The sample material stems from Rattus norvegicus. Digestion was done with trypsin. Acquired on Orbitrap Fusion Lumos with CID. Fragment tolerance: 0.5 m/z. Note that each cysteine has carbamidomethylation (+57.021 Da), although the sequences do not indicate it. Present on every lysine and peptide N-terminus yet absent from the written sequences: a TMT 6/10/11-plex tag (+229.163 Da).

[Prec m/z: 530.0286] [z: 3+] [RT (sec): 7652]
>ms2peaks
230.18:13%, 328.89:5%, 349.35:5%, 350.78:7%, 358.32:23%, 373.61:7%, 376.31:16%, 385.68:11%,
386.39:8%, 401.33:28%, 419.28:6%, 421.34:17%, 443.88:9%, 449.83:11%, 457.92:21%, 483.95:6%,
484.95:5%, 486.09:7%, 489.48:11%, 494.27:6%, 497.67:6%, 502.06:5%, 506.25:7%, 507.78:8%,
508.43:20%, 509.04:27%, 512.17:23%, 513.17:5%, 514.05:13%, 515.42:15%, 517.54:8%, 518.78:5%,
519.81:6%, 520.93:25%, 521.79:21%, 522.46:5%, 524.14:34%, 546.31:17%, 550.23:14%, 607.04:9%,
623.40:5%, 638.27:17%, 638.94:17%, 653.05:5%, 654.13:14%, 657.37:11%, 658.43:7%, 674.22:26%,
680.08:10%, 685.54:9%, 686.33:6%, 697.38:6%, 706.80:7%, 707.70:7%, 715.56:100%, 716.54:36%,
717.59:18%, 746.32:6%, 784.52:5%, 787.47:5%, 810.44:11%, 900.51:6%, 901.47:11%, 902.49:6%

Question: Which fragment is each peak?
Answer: b2^2+ at 350.78 | y1 at 376.31 | b3^2+ at 401.33 | b4^2+ at 457.92 | y2 at 489.48 | parent-H2O^3+ at 524.14 | y3 at 546.31 | b6^2+ at 550.23 | b7^2+ at 607.04 | y4 at 674.22 | b3-NH3 at 784.52 | y5 at 787.47

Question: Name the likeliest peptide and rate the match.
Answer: KLTIQGLK
ID confidence: very strong
Lower-ranked matches: none found

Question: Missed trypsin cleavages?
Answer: 1 (after K1).